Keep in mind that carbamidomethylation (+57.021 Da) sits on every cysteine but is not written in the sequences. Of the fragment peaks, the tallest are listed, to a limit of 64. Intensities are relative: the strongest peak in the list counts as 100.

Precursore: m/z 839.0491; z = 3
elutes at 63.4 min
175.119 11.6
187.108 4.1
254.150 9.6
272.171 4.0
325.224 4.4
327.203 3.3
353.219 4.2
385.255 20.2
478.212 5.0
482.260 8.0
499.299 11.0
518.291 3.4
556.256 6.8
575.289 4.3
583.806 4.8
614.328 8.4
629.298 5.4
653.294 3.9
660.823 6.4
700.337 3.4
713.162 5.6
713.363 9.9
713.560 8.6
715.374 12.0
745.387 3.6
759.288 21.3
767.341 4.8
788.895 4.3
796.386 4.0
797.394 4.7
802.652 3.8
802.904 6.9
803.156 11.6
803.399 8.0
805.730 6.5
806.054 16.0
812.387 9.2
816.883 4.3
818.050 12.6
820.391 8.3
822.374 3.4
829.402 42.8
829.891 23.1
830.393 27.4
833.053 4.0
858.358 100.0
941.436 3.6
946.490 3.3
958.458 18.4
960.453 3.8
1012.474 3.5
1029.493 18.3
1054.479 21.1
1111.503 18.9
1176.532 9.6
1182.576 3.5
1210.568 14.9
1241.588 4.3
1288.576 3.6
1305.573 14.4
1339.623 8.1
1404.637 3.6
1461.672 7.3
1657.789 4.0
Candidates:
* RNEDDEVPVGVEM[+15.9949]AENTDNPLR	99%
Mods: oxidation on M13; Chemical formula: C101H163N31O42S; Monoisotopic mass: 2514.1293 Da; Precursor mass error: -1.5 ppm; Organism: Homo sapiens; Observed mass: 2514.125 Da; Residues whose order the peaks leave open: R1-E6, E15-N16, P20-L21
Identified fragments:
y1: 175.119
y3: 385.255
y4: 499.299
y5: 614.328
y6: 715.374
y8: 958.458
y9: 1029.493
y10: 1176.532
y11: 1305.573
y11^2+: 653.294
y12: 1404.637
y13: 1461.672
y15: 1657.789
b6: 759.288
b7: 858.358
b8^2+: 478.212
b9: 1054.479
b10: 1111.503
b10^2+: 556.256
b11: 1210.568
b12: 1339.623
y7-NH3: 812.387
y8-NH3: 941.436
y9-NH3: 1012.474
y15-H2O^2+: 820.391
a11: 1182.576
precursor-H2O^3+: 833.053
internal PVG: 254.150
internal VPVG: 353.219
internal PVGVE: 482.260
internal PVGVEM[+15.9949]: 629.298

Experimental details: The specimen is from Homo sapiens. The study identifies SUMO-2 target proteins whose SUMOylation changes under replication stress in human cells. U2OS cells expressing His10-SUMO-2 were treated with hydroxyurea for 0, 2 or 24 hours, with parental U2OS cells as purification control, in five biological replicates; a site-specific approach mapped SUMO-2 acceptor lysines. The sample: strain: U2OS; treatment: hydroxyurea; time: 2 h; extract: His10-SUMO-2 conjugate purification (denaturing). Proteolysis: trypsin. Ions fragmented via HCD.